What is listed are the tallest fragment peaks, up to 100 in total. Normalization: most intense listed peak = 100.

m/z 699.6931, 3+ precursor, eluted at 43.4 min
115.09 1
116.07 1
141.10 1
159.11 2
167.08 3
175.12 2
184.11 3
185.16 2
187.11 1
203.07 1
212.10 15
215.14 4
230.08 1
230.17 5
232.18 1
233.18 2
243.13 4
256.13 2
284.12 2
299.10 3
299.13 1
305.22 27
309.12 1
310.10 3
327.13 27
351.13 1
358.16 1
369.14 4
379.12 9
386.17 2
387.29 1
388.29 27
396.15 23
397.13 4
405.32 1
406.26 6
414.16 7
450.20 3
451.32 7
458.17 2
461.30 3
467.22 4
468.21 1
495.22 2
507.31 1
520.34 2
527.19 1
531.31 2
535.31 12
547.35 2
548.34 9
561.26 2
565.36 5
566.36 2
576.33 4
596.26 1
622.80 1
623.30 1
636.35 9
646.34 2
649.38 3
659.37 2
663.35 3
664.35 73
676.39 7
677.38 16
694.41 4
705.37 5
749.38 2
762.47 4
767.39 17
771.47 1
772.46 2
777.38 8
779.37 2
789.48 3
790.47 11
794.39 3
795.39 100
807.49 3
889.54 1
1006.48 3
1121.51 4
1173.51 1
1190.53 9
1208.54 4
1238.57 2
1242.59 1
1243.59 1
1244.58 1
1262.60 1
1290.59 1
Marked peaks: no assignments
Candidates, best first: none found
Neutral mass: 2096.057 Da

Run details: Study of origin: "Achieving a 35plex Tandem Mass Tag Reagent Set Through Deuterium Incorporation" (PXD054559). The material is from Homo sapiens. The sample: material: cells. The proteins underwent trypsin digestion. Fragmentation | HCD.